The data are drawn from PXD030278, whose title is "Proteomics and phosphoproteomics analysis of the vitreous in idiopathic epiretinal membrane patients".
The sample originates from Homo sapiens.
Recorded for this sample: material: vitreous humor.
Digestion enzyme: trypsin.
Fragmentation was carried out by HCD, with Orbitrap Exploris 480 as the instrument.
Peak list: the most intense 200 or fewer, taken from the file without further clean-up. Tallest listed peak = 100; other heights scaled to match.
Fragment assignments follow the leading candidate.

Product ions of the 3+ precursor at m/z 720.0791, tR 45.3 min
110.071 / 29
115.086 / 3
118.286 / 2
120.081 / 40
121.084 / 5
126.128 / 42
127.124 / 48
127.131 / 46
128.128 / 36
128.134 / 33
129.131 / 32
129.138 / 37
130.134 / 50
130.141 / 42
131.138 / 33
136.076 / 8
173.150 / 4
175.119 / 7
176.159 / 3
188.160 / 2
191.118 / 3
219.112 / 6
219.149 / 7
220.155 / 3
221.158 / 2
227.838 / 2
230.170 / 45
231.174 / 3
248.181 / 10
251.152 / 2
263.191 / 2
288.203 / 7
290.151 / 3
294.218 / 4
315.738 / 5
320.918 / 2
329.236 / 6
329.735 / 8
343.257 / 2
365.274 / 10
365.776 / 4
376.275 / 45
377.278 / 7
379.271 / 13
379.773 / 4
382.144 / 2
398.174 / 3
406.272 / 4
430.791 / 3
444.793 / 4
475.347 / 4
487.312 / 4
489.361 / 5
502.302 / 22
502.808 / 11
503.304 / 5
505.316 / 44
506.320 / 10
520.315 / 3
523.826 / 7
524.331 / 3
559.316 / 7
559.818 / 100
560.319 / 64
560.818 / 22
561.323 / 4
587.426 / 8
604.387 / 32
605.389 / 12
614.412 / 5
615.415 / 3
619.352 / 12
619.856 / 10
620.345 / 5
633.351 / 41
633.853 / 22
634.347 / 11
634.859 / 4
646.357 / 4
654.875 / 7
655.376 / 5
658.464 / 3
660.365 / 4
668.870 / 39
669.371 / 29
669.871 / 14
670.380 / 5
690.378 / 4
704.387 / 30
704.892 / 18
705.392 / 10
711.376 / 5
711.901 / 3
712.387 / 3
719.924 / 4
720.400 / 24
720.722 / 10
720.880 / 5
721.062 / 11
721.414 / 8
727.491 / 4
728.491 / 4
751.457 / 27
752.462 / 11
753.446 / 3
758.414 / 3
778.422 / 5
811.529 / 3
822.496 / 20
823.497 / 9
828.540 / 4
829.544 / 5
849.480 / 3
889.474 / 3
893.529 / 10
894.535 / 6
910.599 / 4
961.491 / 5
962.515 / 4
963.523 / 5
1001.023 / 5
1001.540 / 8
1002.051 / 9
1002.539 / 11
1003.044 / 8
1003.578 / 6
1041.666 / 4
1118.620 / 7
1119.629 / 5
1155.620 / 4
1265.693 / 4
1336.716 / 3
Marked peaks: y1 +K[+229.1629] = 376.275, y2 +E = 505.316, y3 +V = 604.387, y4 +F = 751.457, y5 +A = 822.496, y6 +A = 893.529, y8 +DF = 1155.620, b1 +[+229.1629]-K[+229.1629] = 587.426, b1(2+) = 294.218, b2 +A = 658.464, b2(2+) = 329.735, b3(2+) +V = 379.271, b4(2+) +M = 444.793, b5(2+) +D = 502.302, b6 +D = 1118.620, b6(2+) = 559.818, b7 +F = 1265.693, b7(2+) = 633.351, b8 +A = 1336.716, b8(2+) = 668.870, b9(2+) +A = 704.387, y2-H2O = 487.312, b8-NH3(2+) = 660.365, int FA-CO = 191.118, int FA = 219.112, int FAA = 290.151, F immonium = 120.081, tag ion = 230.170, reporter ion = 126.128, reporter ion = 127.124, reporter ion = 127.131, reporter ion = 128.128, reporter ion = 128.134, reporter ion = 129.131, reporter ion = 129.138, reporter ion = 130.134, reporter ion = 130.141, reporter ion = 131.138, F immonium iso1 = 121.084, tag ion iso1 = 231.174, y1 iso1 = 377.278, b3(2+) iso1 = 379.773, b5(2+) iso1 = 502.808, y2 iso1 = 506.320, b6(2+) iso1 = 560.319, b6(2+) iso2 = 560.818, b6(2+) iso3 = 561.323, y3 iso1 = 605.389, b7(2+) iso1 = 633.853, b8(2+) iso1 = 669.371, b8(2+) iso2 = 669.871, b9(2+) iso1 = 704.892, b9(2+) iso2 = 705.392, y4 iso1 = 752.462, y5 iso1 = 823.497, y6 iso1 = 894.535, b6 iso1 = 1119.629
Best match: [+229.1629]-K[+229.1629]AVMDDFAAFVEK[+229.1629]
How sure: near certain, 99%
Other possibilities: none close
Mods: a TMT 6/10/11-plex tag on the N-terminus, a TMT 6/10/11-plex tag on K1 and a TMT 6/10/11-plex tag on K13 | Formula: C91[13C]12H163N18[15N]3O26S | Explained intensity: 75% | Bond coverage: 12 of 12 | From protein: Albumin (ALB, P02768) | Taxon: Homo sapiens | Precursor neutral mass: 2157.215 Da | Peptide ends: one end was not made by the enzyme | Residues whose order the peaks leave open: none